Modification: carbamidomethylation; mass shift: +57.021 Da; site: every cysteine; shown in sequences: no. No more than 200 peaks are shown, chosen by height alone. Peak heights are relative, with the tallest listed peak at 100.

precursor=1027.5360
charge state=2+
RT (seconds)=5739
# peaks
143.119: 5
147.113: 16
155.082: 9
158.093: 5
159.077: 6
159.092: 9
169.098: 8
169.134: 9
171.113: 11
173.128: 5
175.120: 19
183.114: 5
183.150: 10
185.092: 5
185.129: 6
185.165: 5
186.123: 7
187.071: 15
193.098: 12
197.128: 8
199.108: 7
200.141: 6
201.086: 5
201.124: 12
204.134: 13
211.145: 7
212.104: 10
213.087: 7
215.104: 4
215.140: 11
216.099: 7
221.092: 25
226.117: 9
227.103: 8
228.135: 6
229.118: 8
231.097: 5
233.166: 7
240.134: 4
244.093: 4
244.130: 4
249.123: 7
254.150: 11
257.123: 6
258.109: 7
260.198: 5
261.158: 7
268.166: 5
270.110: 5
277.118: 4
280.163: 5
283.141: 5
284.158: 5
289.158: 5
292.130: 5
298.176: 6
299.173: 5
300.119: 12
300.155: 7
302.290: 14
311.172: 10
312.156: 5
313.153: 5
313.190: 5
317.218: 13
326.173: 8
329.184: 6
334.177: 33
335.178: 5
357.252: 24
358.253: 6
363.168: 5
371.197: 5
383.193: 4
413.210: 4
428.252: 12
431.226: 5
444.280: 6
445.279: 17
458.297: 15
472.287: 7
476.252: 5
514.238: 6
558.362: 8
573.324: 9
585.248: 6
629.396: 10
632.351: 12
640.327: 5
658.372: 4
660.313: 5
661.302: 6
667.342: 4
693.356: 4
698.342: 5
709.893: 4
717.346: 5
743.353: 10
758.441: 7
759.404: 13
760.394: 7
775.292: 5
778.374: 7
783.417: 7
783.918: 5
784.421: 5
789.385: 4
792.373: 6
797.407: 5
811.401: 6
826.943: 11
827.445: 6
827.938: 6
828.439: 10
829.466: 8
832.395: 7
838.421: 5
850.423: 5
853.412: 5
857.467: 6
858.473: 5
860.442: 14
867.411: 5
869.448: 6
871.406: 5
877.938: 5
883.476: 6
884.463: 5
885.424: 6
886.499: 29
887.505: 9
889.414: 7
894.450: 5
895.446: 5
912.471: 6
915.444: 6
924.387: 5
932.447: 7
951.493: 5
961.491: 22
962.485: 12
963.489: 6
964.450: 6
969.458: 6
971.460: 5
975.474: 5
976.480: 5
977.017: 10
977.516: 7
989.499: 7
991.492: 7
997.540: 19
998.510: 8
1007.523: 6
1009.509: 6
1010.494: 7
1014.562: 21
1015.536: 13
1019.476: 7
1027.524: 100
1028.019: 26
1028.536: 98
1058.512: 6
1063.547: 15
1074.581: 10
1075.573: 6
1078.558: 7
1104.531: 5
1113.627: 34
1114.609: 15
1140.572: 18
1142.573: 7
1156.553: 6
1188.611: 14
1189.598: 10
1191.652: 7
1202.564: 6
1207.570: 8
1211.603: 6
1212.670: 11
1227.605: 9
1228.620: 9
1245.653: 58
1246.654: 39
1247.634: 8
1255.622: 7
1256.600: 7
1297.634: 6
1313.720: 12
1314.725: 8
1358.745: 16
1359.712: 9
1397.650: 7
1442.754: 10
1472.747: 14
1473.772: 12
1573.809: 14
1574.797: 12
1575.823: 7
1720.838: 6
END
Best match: GYLFTNLGNLTTWDTPLK
Confidence in the match: near certain
Modified residues: none
Chemical formula: C96H144N22O28
Monoisotopic mass: 2053.0520 Da
Mass error: +2.6 ppm
Backbone bonds with an ion: 16 of 17
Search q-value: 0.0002
Protein match: Sorting and Assembly Machinery 50kDa protein (N-terminal) (Sam50, D7G3C0)
Location: 380-397
Labelled peaks:
147.113,y1+
159.092,imm(W)
193.098,a2+
221.092,b2+
260.198,y2+
311.172,int TNL-H2O
329.184,int TNL
334.177,b3+
335.178,b3+ isotope
357.252,y3+
358.253,y3+ isotope
363.168,int FTN
458.297,y4+
476.252,int LFTN
573.324,y5+
759.404,y6+
860.442,y7+
961.491,y8+
1074.581,y9+
1188.611,y10+
1228.620,y11-NH3+
1245.653,y11+
1246.654,y11+ isotope
1358.745,y12+
1472.747,y13+
1573.809,y14+

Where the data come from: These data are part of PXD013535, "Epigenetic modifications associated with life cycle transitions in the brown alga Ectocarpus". Sample species: Ectocarpus siliculosus. Sample conditions: strain: Ec32; material: histones from isolated nuclei; extract: acid-extracted histones, SDS-PAGE gel band, protease digest. Protein digestion was performed with trypsin. Spectra from Q Exactive HF-X, fragmentation method HCD.